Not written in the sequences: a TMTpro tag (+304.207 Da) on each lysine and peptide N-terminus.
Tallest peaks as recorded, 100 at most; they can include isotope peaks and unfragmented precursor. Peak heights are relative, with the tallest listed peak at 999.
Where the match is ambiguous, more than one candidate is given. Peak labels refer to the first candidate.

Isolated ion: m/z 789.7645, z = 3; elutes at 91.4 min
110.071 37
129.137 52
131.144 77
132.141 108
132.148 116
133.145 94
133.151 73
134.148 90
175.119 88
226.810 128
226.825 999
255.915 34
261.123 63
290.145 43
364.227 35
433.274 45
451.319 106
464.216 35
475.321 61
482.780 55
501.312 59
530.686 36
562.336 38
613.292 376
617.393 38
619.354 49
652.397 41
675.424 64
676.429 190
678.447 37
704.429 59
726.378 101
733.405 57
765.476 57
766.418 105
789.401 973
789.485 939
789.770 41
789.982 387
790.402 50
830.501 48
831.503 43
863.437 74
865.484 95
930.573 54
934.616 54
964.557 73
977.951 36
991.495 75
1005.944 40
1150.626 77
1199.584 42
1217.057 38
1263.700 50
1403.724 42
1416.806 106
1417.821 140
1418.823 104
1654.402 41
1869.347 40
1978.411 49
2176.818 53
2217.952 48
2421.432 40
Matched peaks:
* 110.071 = immonium H
* 129.137 = tag reporter
* 131.144 = tag reporter
* 132.141 = tag reporter
* 132.148 = tag reporter
* 133.145 = tag reporter
* 133.151 = tag reporter
* 134.148 = tag reporter
* 175.119 = y(1)
* 290.145 = y(2)
* 433.274 = b(1)
* 613.292 = y(5)
* 619.354 = b(2)
* 726.378 = y(6)
* 766.418 = b(3)
* 863.437 = y(7)
* 865.484 = b(4)
* 964.557 = b(5)
* 991.495 = y(8)
* 1150.626 = b(7)
* 1263.700 = b(8)
* 1403.724 = y(12)
Possible sequences: {"QWFVVGELLQHLPPEDR": "near certain"}
Modifications: only the fixed ones; Chemical formula: C104[13C]7H168N26[15N]2O29; Cleavages seen: 13 of 16; Observed mass: 2366.272 Da; Order not shown by the fragments: G6-E7, P13-E15

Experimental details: Protein digestion was performed with trypsin. Measured on Orbitrap Fusion Lumos.